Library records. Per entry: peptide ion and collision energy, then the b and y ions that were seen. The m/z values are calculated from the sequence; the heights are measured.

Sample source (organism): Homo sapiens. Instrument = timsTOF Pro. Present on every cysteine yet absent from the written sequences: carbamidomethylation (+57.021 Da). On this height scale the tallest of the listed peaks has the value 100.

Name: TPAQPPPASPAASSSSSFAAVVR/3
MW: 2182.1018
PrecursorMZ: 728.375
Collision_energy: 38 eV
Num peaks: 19
373.256 38 y_3
398.203 42 b_4
444.293 100 y_4
495.256 44 b_5
515.330 37 y_5
592.309 52 b_6
662.398 42 y_6
689.362 48 b_7
749.430 44 y_7
760.399 45 b_8
836.462 56 y_8
847.431 66 b_9
923.495 56 y_9
1010.527 33 y_10
1015.521 23 b_11
1097.559 28 y_11
1168.596 7 y_12
1173.590 20 b_13
1336.686 14 y_14

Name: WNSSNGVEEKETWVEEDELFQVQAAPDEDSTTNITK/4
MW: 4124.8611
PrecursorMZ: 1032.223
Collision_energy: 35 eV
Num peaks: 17
475.287 63 y_4
610.786 68 y_11(2+)
646.304 75 y_12(2+)
677.383 45 y_6
681.823 63 y_13(2+)
774.342 74 b_13(2+)
859.416 48 y_16(2+)
952.919 55 b_16(2+)
1008.484 71 y_9
1074.953 38 b_18(2+)
1131.506 71 b_10
1205.030 83 b_20(2+)
1220.564 41 y_11
1269.059 75 b_21(2+)
1318.593 100 b_22(2+)
1362.638 26 y_13
1418.141 51 b_24(2+)

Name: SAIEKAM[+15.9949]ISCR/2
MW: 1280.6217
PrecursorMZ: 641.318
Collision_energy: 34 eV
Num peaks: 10
272.160 76 b_3
401.203 100 b_4
529.298 60 b_5
535.266 65 y_4
600.335 42 b_6
682.301 74 y_5
747.371 29 b_7
753.338 74 y_6
881.433 80 y_7
1010.476 59 y_8

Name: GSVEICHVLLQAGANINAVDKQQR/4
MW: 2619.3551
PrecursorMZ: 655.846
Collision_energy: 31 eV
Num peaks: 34
244.129 75 b_3
280.169 67 y_4(2+)
303.178 45 y_2
373.172 78 b_4
431.236 52 y_3
441.711 72 b_8(2+)
486.256 40 b_5
498.253 98 b_9(2+)
559.331 38 y_4
593.320 81 y_10(2+)
618.824 68 b_11(2+)
628.839 45 y_11(2+)
646.286 35 b_6
654.342 49 b_12(2+)
657.350 64 y_12(2+)
674.358 27 y_5
682.853 32 b_13(2+)
692.868 70 y_13(2+)
756.898 73 y_14(2+)
773.426 38 y_6
783.345 100 b_7
813.440 45 y_15(2+)
844.464 57 y_7
869.982 82 y_16(2+)
882.414 38 b_8
919.516 45 y_17(2+)
924.475 66 b_18(2+)
958.506 42 y_8
995.498 9 b_9
1068.061 49 y_19(2+)
1071.591 14 y_9
1108.582 20 b_10
1185.633 48 y_10
1384.729 27 y_13